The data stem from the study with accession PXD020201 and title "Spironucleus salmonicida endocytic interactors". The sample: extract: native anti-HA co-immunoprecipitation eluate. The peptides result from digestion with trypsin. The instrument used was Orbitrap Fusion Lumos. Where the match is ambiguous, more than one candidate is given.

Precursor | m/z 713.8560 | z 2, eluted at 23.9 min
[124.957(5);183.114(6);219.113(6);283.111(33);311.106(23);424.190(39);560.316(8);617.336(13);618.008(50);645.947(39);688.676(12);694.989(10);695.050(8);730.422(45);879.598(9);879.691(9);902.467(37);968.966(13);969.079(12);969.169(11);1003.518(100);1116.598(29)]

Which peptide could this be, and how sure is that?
{"M[Oxidation]YITGDIGGTNLR": 0.99}

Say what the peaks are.
1003.52 y10 | 730.42 y7 | 424.19 b3 | 902.47 y9 | 283.11 a2 | 1116.60 y11 | 311.11 b2 | 617.34 y6 | 560.32 y5

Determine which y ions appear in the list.
y5, y6, y7, y9, y10 and y11.

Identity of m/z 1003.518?
The peak at m/z 1003.518 is y10: the last 10 residues (TGDIGGTNLR), charge 1+.

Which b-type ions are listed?
b2 and b3.